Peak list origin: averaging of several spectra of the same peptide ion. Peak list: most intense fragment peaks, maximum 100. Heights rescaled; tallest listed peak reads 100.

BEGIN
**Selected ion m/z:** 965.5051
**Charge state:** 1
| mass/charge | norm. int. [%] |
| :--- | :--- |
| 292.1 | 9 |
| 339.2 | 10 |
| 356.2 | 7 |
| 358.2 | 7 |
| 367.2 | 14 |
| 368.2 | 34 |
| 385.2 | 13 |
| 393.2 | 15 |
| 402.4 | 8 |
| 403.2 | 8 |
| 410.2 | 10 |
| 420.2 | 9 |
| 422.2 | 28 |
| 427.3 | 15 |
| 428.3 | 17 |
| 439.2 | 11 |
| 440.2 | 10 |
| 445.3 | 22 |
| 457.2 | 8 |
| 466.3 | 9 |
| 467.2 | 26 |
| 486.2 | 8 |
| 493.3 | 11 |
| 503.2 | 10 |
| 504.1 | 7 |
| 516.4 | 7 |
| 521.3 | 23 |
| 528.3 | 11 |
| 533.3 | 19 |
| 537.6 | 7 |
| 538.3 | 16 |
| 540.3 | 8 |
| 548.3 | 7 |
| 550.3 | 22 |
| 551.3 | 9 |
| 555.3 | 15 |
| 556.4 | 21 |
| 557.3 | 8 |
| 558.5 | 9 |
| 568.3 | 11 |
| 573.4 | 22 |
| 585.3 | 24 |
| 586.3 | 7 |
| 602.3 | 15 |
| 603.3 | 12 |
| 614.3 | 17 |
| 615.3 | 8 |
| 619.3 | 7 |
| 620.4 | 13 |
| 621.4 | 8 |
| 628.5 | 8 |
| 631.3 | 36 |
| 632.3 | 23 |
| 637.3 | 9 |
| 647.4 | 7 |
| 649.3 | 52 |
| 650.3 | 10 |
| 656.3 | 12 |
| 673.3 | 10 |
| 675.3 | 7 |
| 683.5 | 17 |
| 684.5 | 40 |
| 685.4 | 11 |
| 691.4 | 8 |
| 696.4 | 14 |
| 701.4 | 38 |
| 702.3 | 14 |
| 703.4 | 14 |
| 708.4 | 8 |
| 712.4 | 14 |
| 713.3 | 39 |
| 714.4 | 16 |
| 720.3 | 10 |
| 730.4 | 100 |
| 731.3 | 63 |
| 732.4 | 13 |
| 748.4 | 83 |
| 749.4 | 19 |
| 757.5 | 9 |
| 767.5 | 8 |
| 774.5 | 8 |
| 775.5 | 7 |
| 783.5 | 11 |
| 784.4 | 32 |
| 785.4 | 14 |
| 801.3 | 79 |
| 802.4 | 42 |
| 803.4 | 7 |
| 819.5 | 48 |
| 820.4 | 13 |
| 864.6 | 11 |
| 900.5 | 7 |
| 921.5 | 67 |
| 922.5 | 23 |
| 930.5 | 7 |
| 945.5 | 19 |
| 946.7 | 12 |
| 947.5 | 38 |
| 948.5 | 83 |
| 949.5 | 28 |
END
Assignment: TYQQQVAK (99%)
Molecular formula: C42H68N12O14 | Calculated monoisotopic mass: 964.4978 Da | Explained intensity: 39% | Backbone bonds with an ion: 6 of 7 | Taxon: Escherichia coli
Explained peaks:
445.3: y4
573.4: y5
701.4: y6
393.2: b3
521.3: b4
649.3: b5
748.4: b6
819.5: b7
503.2: b4-H2O
631.3: b5-H2O
730.4: b6-H2O
801.3: b7-H2O
493.3: a4
947.5: precursor-H2O
948.5: precursor-NH3
650.3: b5 isotope
702.3: y6 isotope
749.4: b6 isotope
802.4: b7-H2O isotope
820.4: b7 isotope

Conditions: The sample comes from Escherichia coli. These are CID spectra. Expect fragment mass errors of up to 0.5 m/z.